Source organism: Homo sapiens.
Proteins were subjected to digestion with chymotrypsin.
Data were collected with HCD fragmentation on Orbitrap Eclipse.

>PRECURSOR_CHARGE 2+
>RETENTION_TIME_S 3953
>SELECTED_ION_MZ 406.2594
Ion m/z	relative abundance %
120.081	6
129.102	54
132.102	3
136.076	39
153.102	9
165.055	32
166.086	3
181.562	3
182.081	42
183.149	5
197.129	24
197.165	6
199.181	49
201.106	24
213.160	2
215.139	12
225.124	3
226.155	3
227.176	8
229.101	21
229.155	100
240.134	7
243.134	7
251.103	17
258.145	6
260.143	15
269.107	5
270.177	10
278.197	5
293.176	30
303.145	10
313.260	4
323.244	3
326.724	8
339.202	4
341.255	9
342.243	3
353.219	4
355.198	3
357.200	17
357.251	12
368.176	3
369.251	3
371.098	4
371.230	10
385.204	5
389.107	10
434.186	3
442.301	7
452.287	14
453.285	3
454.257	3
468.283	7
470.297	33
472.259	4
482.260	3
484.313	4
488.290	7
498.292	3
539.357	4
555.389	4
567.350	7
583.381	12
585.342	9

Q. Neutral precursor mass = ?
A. 810.504 Da, i.e. (m/z − 1.00728) × 2.

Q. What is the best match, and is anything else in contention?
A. LLPMKPL - 0.98

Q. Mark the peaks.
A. y2+ 229.155; a2+ 199.181; y5++ 293.176; y3+ 357.251; y5+ 585.342; b2+ 227.176; y4+ 488.290; y1+ 132.102

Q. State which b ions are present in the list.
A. b2.